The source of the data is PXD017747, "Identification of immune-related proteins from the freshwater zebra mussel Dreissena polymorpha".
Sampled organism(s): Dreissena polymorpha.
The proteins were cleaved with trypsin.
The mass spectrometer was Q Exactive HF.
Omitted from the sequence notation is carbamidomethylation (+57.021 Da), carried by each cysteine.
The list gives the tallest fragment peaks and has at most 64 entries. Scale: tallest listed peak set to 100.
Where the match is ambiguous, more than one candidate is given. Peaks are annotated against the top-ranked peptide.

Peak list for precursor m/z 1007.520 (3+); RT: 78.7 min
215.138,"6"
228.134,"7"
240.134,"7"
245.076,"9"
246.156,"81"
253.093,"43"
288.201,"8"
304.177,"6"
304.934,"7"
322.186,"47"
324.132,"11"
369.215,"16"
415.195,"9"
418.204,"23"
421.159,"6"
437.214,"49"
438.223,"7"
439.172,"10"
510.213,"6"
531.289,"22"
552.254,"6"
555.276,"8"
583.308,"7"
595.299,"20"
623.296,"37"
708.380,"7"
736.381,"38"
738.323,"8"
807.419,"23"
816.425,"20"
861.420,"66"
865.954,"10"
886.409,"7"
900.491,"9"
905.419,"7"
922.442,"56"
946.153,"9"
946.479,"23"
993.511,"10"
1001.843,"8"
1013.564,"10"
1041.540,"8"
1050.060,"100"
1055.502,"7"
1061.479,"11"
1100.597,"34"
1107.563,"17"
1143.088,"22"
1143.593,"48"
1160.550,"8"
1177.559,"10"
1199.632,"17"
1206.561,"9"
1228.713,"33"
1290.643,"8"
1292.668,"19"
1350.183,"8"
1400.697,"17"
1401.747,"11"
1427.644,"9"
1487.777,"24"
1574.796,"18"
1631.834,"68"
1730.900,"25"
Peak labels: 246.156 y2, 253.093 internal-HD, 304.177 b3-18, 322.186 b3, 324.132 internal-AHD, 369.215 internal-PSAL, 415.195 internal-DWL, 418.204 y4, 437.214 b4, 439.172 internal-HDW, 510.213 internal-AHDW, 531.289 y5, 552.254 internal-HDWL, 595.299 a5, 623.296 b5, 708.380 a6, 736.381 b6, 807.419 b7, 816.425 y16^2, 865.954 y17^2, 900.491 y8, 922.442 b8, 1001.843 precursor-17^3, 1013.564 y9, 1041.540 y21-17^2, 1050.060 y21^2, 1100.597 y10, 1107.563 y22^2, 1143.088 y23^2, 1143.593 y23^2+i, 1177.559 b11, 1199.632 y24^2, 1228.713 y11, 1290.643 b12, 1292.668 y25^2, 1350.183 y26^2, 1487.777 y14, 1574.796 y15, 1631.834 y16, 1730.900 y17
ID: LAHDWLADPSALVGSSGDKSLQQILGDAR [99%]
Chemical formula: C131H210N38O44
Theoretical neutral mass: 3019.5363 Da
Bond coverage: 18 of 28
Protein match: Vinculin (DPMN_012852, A0A9D4N7T8)
Taxon: Dreissena polymorpha
Measured neutral mass: 3019.538 Da
Order not shown by the fragments: L1-H3, P9-A11, S16-D18, Q22-I24, G26-D27, A28-R29